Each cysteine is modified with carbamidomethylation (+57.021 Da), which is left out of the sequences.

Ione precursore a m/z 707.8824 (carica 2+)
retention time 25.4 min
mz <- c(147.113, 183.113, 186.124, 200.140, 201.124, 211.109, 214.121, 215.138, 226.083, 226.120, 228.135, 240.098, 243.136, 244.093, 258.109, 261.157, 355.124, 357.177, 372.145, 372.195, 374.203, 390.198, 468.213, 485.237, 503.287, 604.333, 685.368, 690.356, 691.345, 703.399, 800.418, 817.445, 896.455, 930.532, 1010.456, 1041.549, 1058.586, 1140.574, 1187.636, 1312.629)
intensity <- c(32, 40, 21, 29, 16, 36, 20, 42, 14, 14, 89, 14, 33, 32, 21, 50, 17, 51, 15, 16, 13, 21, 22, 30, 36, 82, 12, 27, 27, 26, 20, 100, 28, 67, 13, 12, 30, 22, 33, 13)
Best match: LNEQINVTLENK (prob. 99%)
Precursor error: +2.7 ppm | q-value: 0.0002 | Measured neutral mass: 1413.750 Da | Residues whose order the peaks leave open: L1-N2
Peak labels:
m/z 147.113: y(1)
m/z 261.157: y(2)
m/z 390.198: y(3)
m/z 503.287: y(4)
m/z 604.333: y(5)
m/z 703.399: y(6)
m/z 817.445: y(7)
m/z 930.532: y(8)
m/z 1058.586: y(9)
m/z 1187.636: y(10)
m/z 228.135: b(2)
m/z 357.177: b(3)
m/z 485.237: b(4)
m/z 800.418: y(7)-NH3
m/z 1041.549: y(9)-NH3
m/z 211.109: b(2)-NH3
m/z 468.213: b(4)-NH3
m/z 200.140: a(2)
m/z 183.113: int VT-H2O
m/z 186.124: int NV-CO
m/z 201.124: int VT
m/z 214.121: int NV
m/z 215.138: int TL
m/z 226.083: int NE-H2O
m/z 240.098: int EQ-H2O
m/z 243.136: int LE
m/z 244.093: int NE
m/z 258.109: int EQ

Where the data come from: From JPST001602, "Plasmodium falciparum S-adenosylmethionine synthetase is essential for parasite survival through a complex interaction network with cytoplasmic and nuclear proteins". The study characterises S-adenosylmethionine synthetase (PfSAMS) of Plasmodium falciparum with a conditional knockdown and proximity-dependent biotin identification (BioID). Parasite lines expressing PfSAMS fused to GFP-BirA were biotin-labelled, and biotinylated proteins from schizonts or gametocytes were enriched on streptavidin and compared with controls to define the PfSAMS interaction network. Protein digestion was performed with trypsin. Fragmentation | HCD.